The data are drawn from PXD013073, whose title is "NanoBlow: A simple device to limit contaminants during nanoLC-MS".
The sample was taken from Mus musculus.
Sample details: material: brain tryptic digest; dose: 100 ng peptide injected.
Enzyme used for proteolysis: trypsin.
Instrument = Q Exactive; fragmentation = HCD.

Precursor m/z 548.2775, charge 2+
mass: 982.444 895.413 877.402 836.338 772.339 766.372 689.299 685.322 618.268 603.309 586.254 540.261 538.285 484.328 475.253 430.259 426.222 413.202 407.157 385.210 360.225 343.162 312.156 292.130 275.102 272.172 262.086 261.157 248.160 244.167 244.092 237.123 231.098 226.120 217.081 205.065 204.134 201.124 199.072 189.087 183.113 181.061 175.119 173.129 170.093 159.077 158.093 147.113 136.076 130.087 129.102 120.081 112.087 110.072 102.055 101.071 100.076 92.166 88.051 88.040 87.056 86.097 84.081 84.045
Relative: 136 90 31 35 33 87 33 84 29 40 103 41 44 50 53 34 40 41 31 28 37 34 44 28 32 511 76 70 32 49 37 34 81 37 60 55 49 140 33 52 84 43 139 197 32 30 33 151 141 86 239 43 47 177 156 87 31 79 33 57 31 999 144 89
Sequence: LSEYQDVNK [fairly confident]
PTMs: none
Calculated mass: 1094.5244 Da
Matched intensity: 61%
Backbone bonds with an ion: 8 of 8
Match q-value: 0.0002
Protein's organism: Mus musculus
Precursor neutral mass: 1094.540 Da
Fragment assignments:
immonium E-H2O: 84.045
immonium K-NH3: 84.081
immonium L/I: 86.097
immonium N: 87.056
immonium D: 88.040
immonium Q: 101.071
immonium E: 102.055
y1-H2O: 129.102
y1-NH3: 130.087
immonium Y: 136.076
y1: 147.113
a2: 173.129
b2-H2O: 183.113
int. SE-CO: 189.087
int. SE-H2O: 199.072
b2: 201.124
int. SE: 217.081
int. QD: 244.092
y2: 261.157
int. YQ: 292.130
b3-H2O: 312.156
int. QDV: 343.162
y3: 360.225
int. YQD: 407.157
y4: 475.253
y5: 603.309
y6: 766.372
y7-H2O: 877.402
y7: 895.413
y8: 982.444